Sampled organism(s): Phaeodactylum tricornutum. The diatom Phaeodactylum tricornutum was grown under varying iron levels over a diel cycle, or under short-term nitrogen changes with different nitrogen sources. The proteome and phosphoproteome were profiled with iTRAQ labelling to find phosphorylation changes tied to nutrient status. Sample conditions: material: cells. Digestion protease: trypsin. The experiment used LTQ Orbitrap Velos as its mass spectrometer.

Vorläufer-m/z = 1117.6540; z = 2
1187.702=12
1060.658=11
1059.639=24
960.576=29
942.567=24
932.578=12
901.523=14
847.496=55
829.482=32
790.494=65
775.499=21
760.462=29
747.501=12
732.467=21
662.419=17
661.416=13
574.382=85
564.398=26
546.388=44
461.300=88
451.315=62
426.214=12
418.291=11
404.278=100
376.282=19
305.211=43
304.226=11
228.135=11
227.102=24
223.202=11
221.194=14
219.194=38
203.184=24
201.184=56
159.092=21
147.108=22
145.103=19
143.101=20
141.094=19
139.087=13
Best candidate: (itraq8)-VGLWSIVQEQPEIK(itraq8)
Match probability: 99%
Competing matches: none
Molecular formula: C89[13C]14H168N24[15N]2O28; Precursor mass error: +0.1 ppm; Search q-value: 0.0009; Source protein: TNase-like domain-containing protein (PHATRDRAFT_50440, B7GE46); Residues: 698-711; Taxon: Phaeodactylum tricornutum; Measured neutral mass: 2233.293 Da; Stretches of unproven order: E9-Q10, P11-E12
What each peak is: 159.092 is imm W, 227.102 is internal PE, 228.135 is internal VQ, 305.211 is tag ion, 376.282 is a1, 404.278 is b1, 451.315 is y1, 461.300 is b2, 546.388 is a3, 564.398 is y2, 574.382 is b3, 732.467 is a4, 760.462 is b4, 790.494 is y4, 829.482 is b5-H2O, 847.496 is b5, 901.523 is y5-NH3, 932.578 is a6, 942.567 is b6-H2O, 960.576 is b6, 1059.639 is b7, 1187.702 is b8